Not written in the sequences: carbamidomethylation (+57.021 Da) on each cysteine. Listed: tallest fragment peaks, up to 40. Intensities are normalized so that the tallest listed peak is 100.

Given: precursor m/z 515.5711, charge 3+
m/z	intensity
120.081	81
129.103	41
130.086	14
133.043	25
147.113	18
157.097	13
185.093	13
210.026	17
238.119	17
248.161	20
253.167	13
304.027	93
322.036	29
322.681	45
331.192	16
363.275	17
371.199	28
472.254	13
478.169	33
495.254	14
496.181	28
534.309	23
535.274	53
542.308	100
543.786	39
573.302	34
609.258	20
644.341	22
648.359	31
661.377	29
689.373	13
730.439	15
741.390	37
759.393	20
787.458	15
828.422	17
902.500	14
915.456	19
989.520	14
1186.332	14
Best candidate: EHNDLCQLSAETK
Match confidence: 99%
PTMs: only the fixed ones
Chemical formula: C62H101N19O25S
Theoretical neutral mass: 1543.6937 Da
Explained intensity: 27%
Bonds covered: 6 of 12
Taxon: Arabidopsis thaliana
Neutral mass: 1543.691 Da
Explained peaks:
120.081	81	?
129.103	41	y1-H2O
130.086	14	y1-NH3
133.043	25	immonium C(cam)
147.113	18	y1
157.097	13	?
185.093	13	?
210.026	17	?
238.119	17	?
248.161	20	y2
253.167	13	?
304.027	93	?
322.036	29	?
322.681	45	?
331.192	16	?
363.275	17	?
371.199	28	?
472.254	13	?
478.169	33	b4-H2O
495.254	14	?
496.181	28	b4
534.309	23	?
535.274	53	y5
542.308	100	?
543.786	39	?
573.302	34	?
609.258	20	b5
644.341	22	?
648.359	31	y6
661.377	29	?
689.373	13	?
730.439	15	?
741.390	37	?
759.393	20	y7-NH3
787.458	15	?
828.422	17	?
902.500	14	?
915.456	19	?
989.520	14	?
1186.332	14	?

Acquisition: Organism(s): Arabidopsis thaliana. Sample details: strain: Col-0; material: seedlings; time: 2 weeks old. enzyme=trypsin. Mass spectrometer: Q Exactive. Fragmentation method: HCD.